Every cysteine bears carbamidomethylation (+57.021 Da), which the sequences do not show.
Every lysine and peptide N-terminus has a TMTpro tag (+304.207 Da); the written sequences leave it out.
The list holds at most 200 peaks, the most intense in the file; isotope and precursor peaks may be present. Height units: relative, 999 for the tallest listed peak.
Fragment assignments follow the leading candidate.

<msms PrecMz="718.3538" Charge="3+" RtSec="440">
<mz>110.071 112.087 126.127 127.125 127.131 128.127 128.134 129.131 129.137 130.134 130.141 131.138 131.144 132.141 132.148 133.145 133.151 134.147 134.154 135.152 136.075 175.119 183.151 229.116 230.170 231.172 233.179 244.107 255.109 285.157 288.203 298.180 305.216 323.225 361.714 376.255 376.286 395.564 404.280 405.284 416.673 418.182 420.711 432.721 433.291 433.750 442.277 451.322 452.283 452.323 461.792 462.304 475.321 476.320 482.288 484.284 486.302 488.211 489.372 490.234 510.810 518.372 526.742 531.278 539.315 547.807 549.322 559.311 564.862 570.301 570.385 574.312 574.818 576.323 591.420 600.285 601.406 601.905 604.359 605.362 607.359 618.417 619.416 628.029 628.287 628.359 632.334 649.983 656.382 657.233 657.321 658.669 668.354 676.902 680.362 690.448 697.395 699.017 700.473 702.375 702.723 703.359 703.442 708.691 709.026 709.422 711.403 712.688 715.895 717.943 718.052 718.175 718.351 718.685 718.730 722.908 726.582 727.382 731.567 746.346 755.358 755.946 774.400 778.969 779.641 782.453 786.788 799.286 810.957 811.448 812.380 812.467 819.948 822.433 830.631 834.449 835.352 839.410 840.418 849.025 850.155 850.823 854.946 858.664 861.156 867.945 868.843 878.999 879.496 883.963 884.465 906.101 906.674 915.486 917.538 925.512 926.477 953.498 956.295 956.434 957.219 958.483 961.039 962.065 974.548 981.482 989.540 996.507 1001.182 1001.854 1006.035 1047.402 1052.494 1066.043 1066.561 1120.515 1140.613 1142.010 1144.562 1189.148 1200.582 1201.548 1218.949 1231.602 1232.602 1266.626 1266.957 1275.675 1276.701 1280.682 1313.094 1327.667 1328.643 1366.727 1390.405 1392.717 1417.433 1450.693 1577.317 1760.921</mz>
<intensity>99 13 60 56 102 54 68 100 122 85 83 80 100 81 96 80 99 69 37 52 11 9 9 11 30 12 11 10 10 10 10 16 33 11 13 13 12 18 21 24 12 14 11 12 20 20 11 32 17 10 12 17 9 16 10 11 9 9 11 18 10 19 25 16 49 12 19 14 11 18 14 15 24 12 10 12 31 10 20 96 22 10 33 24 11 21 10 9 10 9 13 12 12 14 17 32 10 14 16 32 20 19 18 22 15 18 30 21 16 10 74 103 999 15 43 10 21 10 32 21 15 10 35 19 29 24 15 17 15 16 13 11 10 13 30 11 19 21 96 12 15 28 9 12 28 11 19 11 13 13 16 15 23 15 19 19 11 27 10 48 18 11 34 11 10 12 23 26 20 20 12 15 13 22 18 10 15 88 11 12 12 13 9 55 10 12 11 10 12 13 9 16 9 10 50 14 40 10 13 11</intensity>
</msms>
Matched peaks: immonium H = 110.07, immonium R-NH3 = 112.09, reporter ion = 126.13, reporter ion = 127.13, reporter ion = 127.13, reporter ion = 128.13, reporter ion = 128.13, reporter ion = 129.13, reporter ion = 129.14, reporter ion = 130.13, reporter ion = 130.14, reporter ion = 131.14, reporter ion = 131.14, reporter ion = 132.14, reporter ion = 132.15, reporter ion = 133.15, reporter ion = 133.15, reporter ion = 134.15, reporter ion = 134.15, reporter ion = 135.15, immonium Y = 136.08, y1 = 175.12, cleaved tag = 305.22, b1 = 376.26, y4 = 490.23, y9-NH3++ = 526.74, b2 = 539.32, y5-H2O = 600.29, y11++ = 657.32, a3 = 697.40, parent-NH3+++ = 712.69, parent+++ = 718.35, parent+++ isotope = 718.69, y6 = 755.36, b4 = 840.42, a5 = 925.51, b5 = 953.50, y8 = 956.43, y9-NH3 = 1052.49, b8-H2O = 1266.63
Sequence: AYWDIMISNHQNSNR
ID confidence: firm
PTMs: only the fixed ones; Chemical formula: C87[13C]7H142N26[15N]2O28S; Theoretical neutral mass: 2152.0445 Da; Precursor error: -2.3 ppm; Explained intensity: 50%; Bonds covered: 8 of 14

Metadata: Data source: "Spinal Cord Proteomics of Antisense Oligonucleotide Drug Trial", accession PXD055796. Source species: Homo sapiens. The sample: run type: fraction series; material: spinal cord tissue; extract: high-pH reversed-phase peptide fraction; fraction: 06. Enzyme: trypsin. These are HCD spectra acquired on Orbitrap Astral.